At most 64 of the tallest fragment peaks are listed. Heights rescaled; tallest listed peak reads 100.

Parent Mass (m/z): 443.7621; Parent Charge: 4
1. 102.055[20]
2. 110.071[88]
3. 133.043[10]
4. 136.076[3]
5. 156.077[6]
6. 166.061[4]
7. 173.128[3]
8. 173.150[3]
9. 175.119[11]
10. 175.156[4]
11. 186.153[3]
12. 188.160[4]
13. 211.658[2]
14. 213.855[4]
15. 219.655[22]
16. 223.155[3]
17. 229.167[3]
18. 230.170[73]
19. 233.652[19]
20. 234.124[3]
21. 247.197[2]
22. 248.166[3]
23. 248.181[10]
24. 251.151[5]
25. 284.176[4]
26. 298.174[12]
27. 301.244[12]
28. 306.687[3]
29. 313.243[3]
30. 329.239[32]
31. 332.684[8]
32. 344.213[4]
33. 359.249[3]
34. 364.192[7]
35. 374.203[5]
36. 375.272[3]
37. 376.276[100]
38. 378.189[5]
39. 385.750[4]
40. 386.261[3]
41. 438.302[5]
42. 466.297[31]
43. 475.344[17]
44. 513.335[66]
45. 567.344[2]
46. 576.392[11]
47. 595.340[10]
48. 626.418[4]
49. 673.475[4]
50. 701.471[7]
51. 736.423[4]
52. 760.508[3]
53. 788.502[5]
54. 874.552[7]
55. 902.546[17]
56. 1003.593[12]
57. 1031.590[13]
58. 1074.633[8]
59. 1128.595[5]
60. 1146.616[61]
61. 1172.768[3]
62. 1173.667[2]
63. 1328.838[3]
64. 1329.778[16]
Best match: (+229.16)-NK(+229.16)SNEDLHK(+229.16) [confident, 99%]
Modifications: a TMT 6/10/11-plex tag on the N-terminus, a TMT 6/10/11-plex tag on K2 and a TMT 6/10/11-plex tag on K9; Bonds covered: 8 of 8; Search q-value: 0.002; Protein match: Large ribosomal subunit protein uL29m (MRPL47, Q9HD33); Order not shown by the fragments: none
Annotated peaks:
imm(E): 102.055
imm(H): 110.071
LH-CO internal: 223.155
whole tag: 230.170
LH internal: 251.151
b1: 344.213
y1-NH3: 359.249
y1: 376.276
b3-H2O++: 385.750
y2: 513.335
y3: 626.418
a2: 673.475
b2: 701.471
a3: 760.508
b3: 788.502
a4: 874.552
b4: 902.546
a5: 1003.593
b5: 1031.590
b6-H2O: 1128.595
b6: 1146.616

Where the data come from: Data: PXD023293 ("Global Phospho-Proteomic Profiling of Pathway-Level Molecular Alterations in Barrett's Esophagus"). Sample origin: Homo sapiens. Experimental condition: material: esophageal biopsy; multiplexed: Barrett's esophagus, paired adjacent normal and non-Barrett's control biopsies. Proteins were digested with trypsin. What were the spectra measured on? Q Exactive HF-X. Multiply charged fragments may be listed at their singly charged m/z, since the data were charge-deconvoluted.